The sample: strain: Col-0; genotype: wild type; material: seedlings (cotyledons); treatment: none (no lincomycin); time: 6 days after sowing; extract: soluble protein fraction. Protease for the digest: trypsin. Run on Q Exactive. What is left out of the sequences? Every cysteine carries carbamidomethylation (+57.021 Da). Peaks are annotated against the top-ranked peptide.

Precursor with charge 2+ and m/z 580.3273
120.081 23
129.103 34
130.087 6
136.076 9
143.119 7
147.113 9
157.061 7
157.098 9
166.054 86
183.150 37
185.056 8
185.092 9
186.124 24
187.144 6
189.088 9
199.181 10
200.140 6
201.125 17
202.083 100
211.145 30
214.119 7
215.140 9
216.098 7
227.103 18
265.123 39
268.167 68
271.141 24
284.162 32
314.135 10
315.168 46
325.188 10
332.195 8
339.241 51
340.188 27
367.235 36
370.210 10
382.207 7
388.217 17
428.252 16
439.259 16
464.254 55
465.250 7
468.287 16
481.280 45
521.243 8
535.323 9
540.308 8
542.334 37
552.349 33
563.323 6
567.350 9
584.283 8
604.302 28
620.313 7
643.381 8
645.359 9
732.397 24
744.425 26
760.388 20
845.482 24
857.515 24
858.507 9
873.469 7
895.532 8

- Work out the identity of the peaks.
  166.05 (y1), 265.12 (y2), 604.30 (y5), 732.40 (y6), 845.48 (y7), 202.08 (b2), 315.17 (b3), 428.25 (b4), 895.53 (b8), 201.13 (y2-CH4SO), 540.31 (y5-CH4SO), 185.06 (b2-NH3), 439.26 (b8-H2O^2+), 339.24 (internal LKP), 340.19 (internal PEI), 468.29 (internal LKPE)

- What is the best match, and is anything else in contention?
  SNILKPEIVM(+15.99)
Conf.: confident, 99%